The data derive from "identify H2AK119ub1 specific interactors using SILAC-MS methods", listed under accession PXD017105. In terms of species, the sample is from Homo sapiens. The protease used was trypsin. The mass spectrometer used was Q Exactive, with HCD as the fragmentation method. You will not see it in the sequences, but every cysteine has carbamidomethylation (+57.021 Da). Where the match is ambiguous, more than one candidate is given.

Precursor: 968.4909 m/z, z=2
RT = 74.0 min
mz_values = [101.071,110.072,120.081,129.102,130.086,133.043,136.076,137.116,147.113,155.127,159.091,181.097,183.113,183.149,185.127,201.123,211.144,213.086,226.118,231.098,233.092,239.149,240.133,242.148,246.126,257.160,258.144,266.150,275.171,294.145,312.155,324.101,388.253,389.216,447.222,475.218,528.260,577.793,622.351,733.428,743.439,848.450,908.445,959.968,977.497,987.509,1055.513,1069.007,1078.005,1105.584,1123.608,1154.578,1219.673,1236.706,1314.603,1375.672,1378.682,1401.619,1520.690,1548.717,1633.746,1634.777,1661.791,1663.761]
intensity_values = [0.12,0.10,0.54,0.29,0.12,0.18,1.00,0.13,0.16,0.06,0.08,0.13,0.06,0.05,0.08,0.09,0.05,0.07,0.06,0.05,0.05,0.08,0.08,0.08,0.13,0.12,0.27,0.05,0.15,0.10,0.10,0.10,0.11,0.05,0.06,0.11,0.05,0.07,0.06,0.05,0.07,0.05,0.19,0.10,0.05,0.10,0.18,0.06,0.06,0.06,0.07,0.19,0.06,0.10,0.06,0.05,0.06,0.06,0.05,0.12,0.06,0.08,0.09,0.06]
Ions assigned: 147.113 = y1 +K, 275.171 = y2 +Q, 388.253 = y3 +L, 622.351 = y5 +SF, 908.445 = b8, 1055.513 = b9 +F, 528.260 = b9++, 1154.578 = b10 +V, 577.793 = b10++, 1314.603 = b11 +C, 1401.619 = b12 +S, 1548.717 = b13 +F, 1661.791 = b14 +L, 129.102 = y1-H2O, 130.086 = y1-NH3, 257.160 = y2-H2O, 258.144 = y2-NH3, 181.097 = a2, 959.968 = p-NH3++, 389.216 = int(FLQ), 101.071 = imm(Q), 120.081 = imm(F), 133.043 = imm(C(cam))
Rank 1: (pyro)-QPVSERLDFVCSFLQK, 0.90
Molecular formula: C87H134N22O26S; Theoretical neutral mass: 1934.9560 Da; Error: +5.8 ppm; Matched intensity: 46%; Bond coverage: 8 of 15; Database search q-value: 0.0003; Source protein: Nuclear mitotic apparatus protein 1 (NUMA1, Q14980); Location: 55-70; Organism: Homo sapiens; Stretches of unproven order: Q1-D8